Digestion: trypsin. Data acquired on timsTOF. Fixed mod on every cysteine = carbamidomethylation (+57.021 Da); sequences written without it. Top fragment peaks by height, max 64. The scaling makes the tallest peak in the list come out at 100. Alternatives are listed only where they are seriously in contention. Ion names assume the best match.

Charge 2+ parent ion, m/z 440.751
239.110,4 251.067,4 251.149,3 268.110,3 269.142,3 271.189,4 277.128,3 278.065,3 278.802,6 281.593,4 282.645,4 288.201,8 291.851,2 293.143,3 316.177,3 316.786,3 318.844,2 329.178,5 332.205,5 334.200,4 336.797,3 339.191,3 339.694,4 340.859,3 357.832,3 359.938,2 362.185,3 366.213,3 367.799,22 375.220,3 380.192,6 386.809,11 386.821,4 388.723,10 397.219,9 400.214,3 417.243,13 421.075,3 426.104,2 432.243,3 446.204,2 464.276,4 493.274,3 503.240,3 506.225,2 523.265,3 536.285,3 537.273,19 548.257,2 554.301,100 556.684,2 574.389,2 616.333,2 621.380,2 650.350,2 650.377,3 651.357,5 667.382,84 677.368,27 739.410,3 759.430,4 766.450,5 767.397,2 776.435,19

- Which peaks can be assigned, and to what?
  y2 288.201 | y3 417.243 | y4 554.301 | y5 667.382 | y6 766.450 | y3-NH3 400.214 | y4-H2O 536.285 | y4-NH3 537.273 | y4-NH3(2+) 269.142 | y6-NH3(2+) 375.220 | internal IH 251.149 | internal IHE 380.192 | internal IHEL 493.274

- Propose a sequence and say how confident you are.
  - NVIHELR - 99%

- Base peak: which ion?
  m/z 554.301: y4, the last 4 residues (HELR), charge 1+.

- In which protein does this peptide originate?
  Cytoplasmic dynein 1 heavy chain 1 (DYNC1H1, E1BDX8), residues 956 to 962.

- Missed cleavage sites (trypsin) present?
  The peptide contains none.